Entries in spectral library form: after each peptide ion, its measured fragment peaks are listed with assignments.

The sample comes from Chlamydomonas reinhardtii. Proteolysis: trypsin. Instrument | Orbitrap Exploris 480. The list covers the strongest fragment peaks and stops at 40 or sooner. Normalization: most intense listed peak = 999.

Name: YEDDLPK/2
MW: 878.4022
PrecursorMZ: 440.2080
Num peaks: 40
138.0918 230
141.0663 106
147.1133 275 y1
169.0614 83
175.1194 230
181.0976 304
186.0877 141
186.1242 162
191.0819 135
201.1235 103
204.1023 143
204.1346 727
208.1083 293
209.0925 363
211.0096 170
221.1284 82
244.1658 507 y2
260.1062 97
265.1186 210 a2
272.1720 82
315.1669 175
333.1768 110
375.6968 85
404.2147 255
430.7208 999
435.2357 102
457.2047 150
458.2116 226
515.2467 267
516.2501 343
522.2349 138
587.3047 295 y5
619.3054 95
621.3027 328
629.3120 105
653.3339 105
657.3079 246
714.3287 149
716.3470 354 y6
732.3347 161
Posterior probability: 0.98

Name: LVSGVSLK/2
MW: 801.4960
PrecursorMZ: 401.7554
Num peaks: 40
129.1028 149 y1-H2O
130.0868 65 y1-NH3
143.1184 125
147.1134 119 y1
158.0935 37
165.1006 42
175.1196 185
185.1654 745 a2
210.0257 155
213.1602 119 b2
233.1329 37
237.1347 51
244.1295 56 internal VSG
255.1127 44
260.1977 57 y2
313.1512 74
320.1731 40
329.1936 265
331.1612 50 internal SGVS
332.1653 50
338.1832 60
347.2296 98 y3
348.2325 111
394.2085 35
419.2386 43
427.2392 35
437.2513 83
488.2832 59
504.3240 41
505.3234 61
518.3081 38
536.3193 78
558.2645 53
574.3459 48
590.3517 170 y6
591.3549 620
592.3573 999
673.4185 38
690.4222 85
691.4257 275
Posterior probability: 0.95